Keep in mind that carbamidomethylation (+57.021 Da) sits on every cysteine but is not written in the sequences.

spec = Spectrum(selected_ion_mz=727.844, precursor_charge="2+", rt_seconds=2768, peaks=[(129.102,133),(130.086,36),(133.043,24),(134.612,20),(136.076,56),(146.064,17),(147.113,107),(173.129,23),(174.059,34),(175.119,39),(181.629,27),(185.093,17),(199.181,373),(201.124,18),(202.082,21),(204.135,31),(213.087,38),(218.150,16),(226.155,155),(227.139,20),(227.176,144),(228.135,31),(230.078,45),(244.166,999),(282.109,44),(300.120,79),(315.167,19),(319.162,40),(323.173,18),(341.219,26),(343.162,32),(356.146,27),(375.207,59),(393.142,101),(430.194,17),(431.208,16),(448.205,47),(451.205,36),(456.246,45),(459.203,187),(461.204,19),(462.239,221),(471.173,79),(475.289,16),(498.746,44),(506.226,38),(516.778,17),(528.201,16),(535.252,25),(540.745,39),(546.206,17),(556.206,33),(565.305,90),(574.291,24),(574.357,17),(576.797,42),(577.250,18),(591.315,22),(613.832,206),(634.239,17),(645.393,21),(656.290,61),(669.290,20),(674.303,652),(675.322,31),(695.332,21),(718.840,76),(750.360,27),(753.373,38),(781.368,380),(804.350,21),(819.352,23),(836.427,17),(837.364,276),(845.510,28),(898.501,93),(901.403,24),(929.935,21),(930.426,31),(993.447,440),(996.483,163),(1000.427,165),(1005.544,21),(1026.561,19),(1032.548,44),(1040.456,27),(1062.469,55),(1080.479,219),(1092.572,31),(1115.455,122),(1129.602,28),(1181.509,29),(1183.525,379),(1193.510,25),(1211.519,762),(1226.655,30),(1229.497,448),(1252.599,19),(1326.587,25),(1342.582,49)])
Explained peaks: y1 +K (147.113); y2 +P (244.166); y3 +M (375.207); y4 +S (462.239); y9 (996.483); y9^2 (498.746); y10^2 +R (576.797); b1 +[Acetyl]-M (174.059); b3 +ER (459.203); b6 +PPQ (781.368); b8 +PD (993.447); b9 +S (1080.479); b9^2 (540.745); b10 +M (1211.519); y1-H2O (129.102); y1-NH3 (130.086); y2-H2O (226.155); y2-NH3 (227.139); b9-H2O (1062.469); b10-H2O (1193.510); a1 (146.064); a3 (431.208); a6 (753.373); a10 (1183.525); parent-H2O^2 (718.840); int(PD-CO) (185.093); int(PD) (213.087); int(PDS-H2O) (282.109); int(PDS) (300.120); int(PPQ) (323.173); int(PPQPD) (535.252)
Match: [Acetyl]-MERPPQPDSMPK (confidence 0.99)
Calculated monoisotopic mass: 1453.6694 Da
Matched intensity: 53%
Cleavages seen: 8 of 11
Protein match: Heme oxygenase (Hmox1, G3IAI6)
Residues: 1-12
Apparently also in the isolation window: IINDYYPEEDGK, charge 2, m/z 728.34; its peaks: y2 (204.135); b2 (227.176); y3 (319.162); b3 (341.219); y4 (448.205); b4 (456.246); y5 (577.250); y6 (674.303); y7 (837.364); y8 (1000.427); y9 (1115.455); y10 (1229.497); y11 (1342.582)

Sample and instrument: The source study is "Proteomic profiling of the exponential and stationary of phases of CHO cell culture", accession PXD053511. The sample under study is from Cricetulus griseus. Recorded for this sample: strain: CHO-K1GS (non-antibody producing); material: cell pellet; medium: CD FortiCHO with 4 mM L-glutamine; treatment: cycloheximide before harvest; dose: 100 µg/ml for 5 min; time: 96 h (exponential phase). Protein digestion was performed with trypsin. Run on Orbitrap Eclipse, fragmented with HCD.